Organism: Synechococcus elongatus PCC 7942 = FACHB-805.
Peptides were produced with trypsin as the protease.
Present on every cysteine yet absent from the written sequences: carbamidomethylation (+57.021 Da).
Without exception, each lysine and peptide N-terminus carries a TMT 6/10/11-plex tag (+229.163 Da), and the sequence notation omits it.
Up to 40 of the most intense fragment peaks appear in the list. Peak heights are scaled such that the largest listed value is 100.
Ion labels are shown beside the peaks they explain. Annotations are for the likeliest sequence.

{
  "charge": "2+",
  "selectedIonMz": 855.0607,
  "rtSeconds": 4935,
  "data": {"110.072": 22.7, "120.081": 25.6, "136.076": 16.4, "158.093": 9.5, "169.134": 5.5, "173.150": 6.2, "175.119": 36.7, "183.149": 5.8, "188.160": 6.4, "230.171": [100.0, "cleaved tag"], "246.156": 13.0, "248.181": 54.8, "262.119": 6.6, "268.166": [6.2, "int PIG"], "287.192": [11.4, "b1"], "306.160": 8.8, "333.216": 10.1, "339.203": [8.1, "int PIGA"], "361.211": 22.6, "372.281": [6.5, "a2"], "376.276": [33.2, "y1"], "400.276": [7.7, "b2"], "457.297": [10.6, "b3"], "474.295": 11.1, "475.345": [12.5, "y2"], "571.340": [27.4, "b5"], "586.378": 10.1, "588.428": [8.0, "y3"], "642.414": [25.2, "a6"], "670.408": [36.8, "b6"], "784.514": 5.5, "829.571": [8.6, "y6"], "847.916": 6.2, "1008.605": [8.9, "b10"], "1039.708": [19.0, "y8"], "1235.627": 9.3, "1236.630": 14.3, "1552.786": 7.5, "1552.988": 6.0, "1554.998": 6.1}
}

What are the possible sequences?
1) GLGGGVPIGALLVK - high

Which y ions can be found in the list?
y1, y2, y3, y6 and y8.

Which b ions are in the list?
b1, b2, b3, b5, b6 and b10.

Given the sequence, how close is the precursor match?
Theoretical m/z 855.0581; mass error +3.0 ppm.